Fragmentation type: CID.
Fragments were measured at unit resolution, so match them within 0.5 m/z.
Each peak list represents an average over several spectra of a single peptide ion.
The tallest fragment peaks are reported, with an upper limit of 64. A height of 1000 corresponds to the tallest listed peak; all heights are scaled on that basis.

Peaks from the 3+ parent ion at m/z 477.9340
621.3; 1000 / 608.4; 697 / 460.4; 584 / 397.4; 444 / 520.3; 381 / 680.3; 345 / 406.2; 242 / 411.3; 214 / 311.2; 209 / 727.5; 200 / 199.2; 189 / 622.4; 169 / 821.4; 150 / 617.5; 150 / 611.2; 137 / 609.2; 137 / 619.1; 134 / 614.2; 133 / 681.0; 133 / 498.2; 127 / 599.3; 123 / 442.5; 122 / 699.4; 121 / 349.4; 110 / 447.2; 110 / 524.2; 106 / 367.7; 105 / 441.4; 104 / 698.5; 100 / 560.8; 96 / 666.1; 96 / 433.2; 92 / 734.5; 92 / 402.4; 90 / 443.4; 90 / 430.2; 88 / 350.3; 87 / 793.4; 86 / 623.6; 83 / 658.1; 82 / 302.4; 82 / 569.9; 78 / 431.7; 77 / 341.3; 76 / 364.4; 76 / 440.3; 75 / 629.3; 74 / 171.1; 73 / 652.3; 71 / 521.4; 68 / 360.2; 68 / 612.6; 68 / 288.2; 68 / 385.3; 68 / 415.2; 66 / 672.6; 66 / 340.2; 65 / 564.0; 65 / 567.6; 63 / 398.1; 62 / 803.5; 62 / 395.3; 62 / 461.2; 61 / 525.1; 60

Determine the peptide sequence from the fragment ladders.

Precursor: m/z 477.9340; charge: 3+; neutral mass: 1430.780 Da.

y ions: C-terminus first, starting mass water plus a proton (19.018):
y? 360.2: +341.2 = an open gap
y? 520.3: +160.1 = a gap (could be C + G, in either order)
y? 621.3: +101.0 = T
y? 734.5: +113.2 = L/I
y? 821.4: +86.9 = S
Spacing between the final y ion and MH+: 610.4 = an open gap

Start at 1.007 (a proton) and follow the b series from the N-terminus:
b2 199.2: +198.2 = a gap (could be P + T, or V + V, in either order)
b? 385.3: +186.1 = a gap (could be W, or A + D, or E + G, or S + V, in either order)
b? 498.2: +112.9 = L/I
b? 611.2: +113.0 = L/I
b? 698.5: +87.3 = S

Reading, N- to C-terminus: <198.2><186.1>LLSLT<160.1><341.2> (unresolved stretches are given as masses). I and L are not distinguished.

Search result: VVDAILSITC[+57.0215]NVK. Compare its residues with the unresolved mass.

198.2: VV, 198.137 by calculation
186.1: DA, 186.064 by calculation
160.1: C[+57.0215], 160.031 by calculation
341.2: NVK, 341.206 by calculation
Calculated mass 1430.780 Da; observed 1430.780 Da.

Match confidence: 0.99
Peak assignments: a2 171.1, b2 199.2, y5++ 311.2, y3 360.2, y6++ 367.7, b4 385.3, b8-H2O++ 397.4, b8++ 406.2, y7++ 411.3, b5 498.2, y4 520.3, y4 isotope 521.4, y9++ 524.2, y11-H2O++ 608.4, b6 611.2, y11++ 617.5, y5 621.3, y5 isotope 622.4, b7 698.5, y6 734.5, y7 821.4